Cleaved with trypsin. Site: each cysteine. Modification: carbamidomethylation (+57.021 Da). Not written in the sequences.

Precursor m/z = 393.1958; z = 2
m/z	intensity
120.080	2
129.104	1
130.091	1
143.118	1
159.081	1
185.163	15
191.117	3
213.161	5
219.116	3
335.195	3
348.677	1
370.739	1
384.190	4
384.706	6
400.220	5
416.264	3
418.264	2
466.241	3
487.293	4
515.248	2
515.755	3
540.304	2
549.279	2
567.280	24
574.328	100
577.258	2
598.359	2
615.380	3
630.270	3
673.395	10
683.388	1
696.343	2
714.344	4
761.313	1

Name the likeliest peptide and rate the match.
AFTMSTK
ID confidence: secure

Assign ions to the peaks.
imm(F) 120.080 | y1-H2O 129.104 | y1-NH3 130.091 | a2 191.117 | b2 219.116 | y3 335.195 | y6-H2O^2 348.677 | p-H2O^2 384.190 | y4 466.241 | y5-H2O 549.279 | y5 567.280 | y6-H2O 696.343 | y6 714.344